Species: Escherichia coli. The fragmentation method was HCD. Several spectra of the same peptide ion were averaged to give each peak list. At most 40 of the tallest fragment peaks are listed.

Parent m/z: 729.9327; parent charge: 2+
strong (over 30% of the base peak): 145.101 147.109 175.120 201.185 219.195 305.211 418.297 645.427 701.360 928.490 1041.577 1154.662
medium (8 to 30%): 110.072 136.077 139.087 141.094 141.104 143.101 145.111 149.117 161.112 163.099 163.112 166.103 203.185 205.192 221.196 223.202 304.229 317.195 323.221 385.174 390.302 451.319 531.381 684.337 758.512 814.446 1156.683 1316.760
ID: [+304.2054]-IINIPSAEAAR [99%]
PTMs: an iTRAQ 8-plex tag on the N-terminus
Bonds covered: 6 of 10
Taxon: Escherichia coli
Fragment assignments: 175.12 = y1 | 305.21 = intact tag | 317.20 = y3 | 385.17 = int(PSAE) | 390.30 = a1 | 418.30 = b1 | 531.38 = b2 | 645.43 = b3 | 684.34 = y7-NH3 | 701.36 = y7 | 758.51 = b4 | 814.45 = y8 | 928.49 = y9 | 1041.58 = y10